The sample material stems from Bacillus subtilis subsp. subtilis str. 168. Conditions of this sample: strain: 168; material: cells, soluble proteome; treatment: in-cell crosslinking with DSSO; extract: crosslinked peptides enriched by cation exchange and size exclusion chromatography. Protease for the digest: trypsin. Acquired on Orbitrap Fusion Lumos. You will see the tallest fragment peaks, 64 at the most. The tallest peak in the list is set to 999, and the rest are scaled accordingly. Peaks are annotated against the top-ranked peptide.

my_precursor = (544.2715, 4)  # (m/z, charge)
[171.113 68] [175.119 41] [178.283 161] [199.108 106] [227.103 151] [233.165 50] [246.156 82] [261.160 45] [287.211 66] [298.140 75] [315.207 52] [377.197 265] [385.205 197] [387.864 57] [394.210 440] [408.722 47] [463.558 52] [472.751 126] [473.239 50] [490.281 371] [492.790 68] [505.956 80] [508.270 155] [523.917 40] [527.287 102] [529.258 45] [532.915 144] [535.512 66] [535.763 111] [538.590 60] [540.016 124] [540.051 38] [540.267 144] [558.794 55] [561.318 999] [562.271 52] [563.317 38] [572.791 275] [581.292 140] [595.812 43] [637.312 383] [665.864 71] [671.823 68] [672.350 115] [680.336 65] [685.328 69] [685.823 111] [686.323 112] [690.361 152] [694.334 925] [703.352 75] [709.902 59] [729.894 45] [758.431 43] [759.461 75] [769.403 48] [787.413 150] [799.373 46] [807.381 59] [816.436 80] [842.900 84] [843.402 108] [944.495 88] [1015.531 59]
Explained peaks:
y1 175.119
y2 246.156
y3 377.197
y4 490.281
y5 561.318
y6 690.361
y7 787.413
y7^2+ 394.210
b6 703.352
b7 816.436
b7^2+ 408.722
b8 944.495
b8^2+ 472.751
b9 1015.531
b9^2+ 508.270
b10^2+ 572.791
b11^2+ 637.312
b12^2+ 694.334
b14^2+ 807.381
b14^3+ 538.590
b15^2+ 842.900
b15^3+ 562.271
y6-H2O 672.350
y7-H2O 769.403
y7-H2O^2+ 385.205
b12-NH3^2+ 685.823
precursor-NH3^4+ 540.016
int PE-CO 199.108
int PE 227.103
int PEA 298.140
precursor-NH3^4+ iso1 540.267
b12-NH3^2+ iso1 686.323
b15^2+ iso1 843.402
Best hit: IDHSHLLQAEENPEALMAR [0.99]
Chemical formula: C92H148N28O31S | Calculated mass: 2173.0586 Da | Backbone bonds with an ion: 13 of 18 | Measured neutral mass: 2173.057 Da | Residues whose order the peaks leave open: I1-L6